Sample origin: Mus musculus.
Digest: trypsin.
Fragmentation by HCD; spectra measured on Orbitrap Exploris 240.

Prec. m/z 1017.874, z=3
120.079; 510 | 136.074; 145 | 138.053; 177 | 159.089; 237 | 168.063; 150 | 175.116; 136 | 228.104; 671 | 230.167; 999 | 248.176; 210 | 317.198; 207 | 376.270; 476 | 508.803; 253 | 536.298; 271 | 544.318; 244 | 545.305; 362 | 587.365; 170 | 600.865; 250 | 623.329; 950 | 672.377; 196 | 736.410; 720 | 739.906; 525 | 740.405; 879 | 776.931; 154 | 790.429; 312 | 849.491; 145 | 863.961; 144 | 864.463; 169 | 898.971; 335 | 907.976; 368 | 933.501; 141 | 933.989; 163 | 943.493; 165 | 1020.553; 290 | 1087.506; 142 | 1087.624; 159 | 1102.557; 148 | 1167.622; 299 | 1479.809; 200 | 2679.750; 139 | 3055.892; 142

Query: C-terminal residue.
K (lysine).

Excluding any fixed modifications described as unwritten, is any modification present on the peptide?
Affirmative: a TMT 6/10/11-plex tag on the N-terminus, a TMT 6/10/11-plex tag on K5, carbamidomethylation on C20 and a TMT 6/10/11-plex tag on K21.

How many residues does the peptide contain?
It has 21 residues.

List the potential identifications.
1. (tmt)-SIDNK(tmt)ALYDTFSAFGNILSC(cam)K(tmt) | almost certain

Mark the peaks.
* 120.08 = imm F
* 136.07 = imm Y
* 230.17 = intact tag
* 317.20 = b1
* 376.27 = y1
* 508.80 = b5++
* 536.30 = y2
* 544.32 = b6++
* 545.31 = b3
* 600.87 = b7++
* 623.33 = y3
* 736.41 = y4
* 739.91 = b9++
* 740.41 = b9++ 13C
* 790.43 = b10++
* 849.49 = y5
* 863.96 = b11++
* 864.46 = b11++ 13C
* 898.97 = b12-NH3++
* 933.99 = b13-H2O++
* 1020.55 = y7
* 1167.62 = y8

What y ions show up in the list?
y1, y2, y3, y4, y5, y7 and y8.